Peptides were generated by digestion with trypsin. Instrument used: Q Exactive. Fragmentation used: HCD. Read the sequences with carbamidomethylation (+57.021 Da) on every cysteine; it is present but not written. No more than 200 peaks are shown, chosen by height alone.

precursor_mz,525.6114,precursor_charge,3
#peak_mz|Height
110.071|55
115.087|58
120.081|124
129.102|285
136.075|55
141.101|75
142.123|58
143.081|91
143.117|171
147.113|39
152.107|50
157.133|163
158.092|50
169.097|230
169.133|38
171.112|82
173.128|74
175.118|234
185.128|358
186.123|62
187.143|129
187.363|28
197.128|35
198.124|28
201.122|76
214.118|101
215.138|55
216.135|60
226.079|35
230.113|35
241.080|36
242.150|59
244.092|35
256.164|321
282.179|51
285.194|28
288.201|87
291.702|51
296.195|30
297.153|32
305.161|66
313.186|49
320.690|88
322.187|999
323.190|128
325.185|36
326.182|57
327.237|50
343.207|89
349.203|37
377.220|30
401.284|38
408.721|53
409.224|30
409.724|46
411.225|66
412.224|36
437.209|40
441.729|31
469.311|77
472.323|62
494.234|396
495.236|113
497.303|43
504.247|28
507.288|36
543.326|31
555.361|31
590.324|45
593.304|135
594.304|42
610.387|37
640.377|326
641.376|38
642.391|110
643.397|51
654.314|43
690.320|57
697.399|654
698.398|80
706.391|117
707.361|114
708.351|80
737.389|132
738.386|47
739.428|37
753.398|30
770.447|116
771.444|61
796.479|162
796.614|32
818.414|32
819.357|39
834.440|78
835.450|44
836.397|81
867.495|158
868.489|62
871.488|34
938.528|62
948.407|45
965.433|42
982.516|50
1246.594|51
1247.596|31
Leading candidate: ISKPAIEENVGDFR, 99%
Modifications: none
Elemental formula: C69H111N19O23
Calculated monoisotopic mass: 1573.8100 Da
Bonds covered: 11 of 13
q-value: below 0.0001
Neutral mass: 1573.812 Da
Interpreted peaks: {"175.118": "y1 +R", "322.187": "y2 +F", "437.209": "y3 +D", "494.234": "y4 +G", "593.304": "y5 +V", "297.153": "y5^2", "707.361": "y6 +N", "836.397": "y7 +E", "965.433": "y8 +E", "1246.594": "y11 +PAI", "201.122": "b2 +IS", "497.303": "b5 +KPA", "610.387": "b6 +I", "739.428": "b7 +E", "982.516": "b9 +EN", "158.092": "y1-NH3", "305.161": "y2-NH3", "690.320": "y6-NH3", "819.357": "y7-NH3", "948.407": "y8-NH3", "173.128": "a2", "469.311": "a5", "282.179": "internal PAI", "313.186": "internal SKP", "411.225": "internal PAIE", "120.081": "imm F", "323.190": "y2 13C", "412.224": "internal PAIE 13C", "495.236": "y4 13C", "594.304": "y5 13C", "1247.596": "y11 13C"}